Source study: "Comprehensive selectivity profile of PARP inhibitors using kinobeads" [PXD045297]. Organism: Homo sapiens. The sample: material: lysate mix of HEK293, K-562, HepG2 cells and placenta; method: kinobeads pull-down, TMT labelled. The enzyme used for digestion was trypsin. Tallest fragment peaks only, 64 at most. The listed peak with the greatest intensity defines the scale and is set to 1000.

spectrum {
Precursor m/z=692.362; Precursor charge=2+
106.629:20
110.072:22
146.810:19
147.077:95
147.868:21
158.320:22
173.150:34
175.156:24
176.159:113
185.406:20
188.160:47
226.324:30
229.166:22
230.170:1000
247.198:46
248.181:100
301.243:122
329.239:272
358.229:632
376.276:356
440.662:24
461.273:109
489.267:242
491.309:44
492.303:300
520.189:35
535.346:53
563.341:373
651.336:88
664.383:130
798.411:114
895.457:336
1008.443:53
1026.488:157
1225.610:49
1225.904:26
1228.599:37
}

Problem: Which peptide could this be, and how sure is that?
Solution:
#1 (+229.16)-QMPFC(+57.02)DK(+229.16): 0.99

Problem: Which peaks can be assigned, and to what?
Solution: 230.170 intact tag, 358.229 b(1), 376.276 y(1), 461.273 a(2), 489.267 b(2), 491.309 y(2), 520.189 internal PFC(+57.02)D, 651.336 y(3), 798.411 y(4), 895.457 y(5), 1008.443 b(6), 1026.488 y(6)

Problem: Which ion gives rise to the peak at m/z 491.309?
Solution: m/z 491.309 corresponds to y(2), i.e. the last 2 residues (DK), charge 1+.

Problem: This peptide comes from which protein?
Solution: Interleukin-1 receptor-associated kinase 4 (IRAK4, Q9NWZ3), residues 124 to 130.

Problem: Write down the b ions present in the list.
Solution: b1, b2 and b6.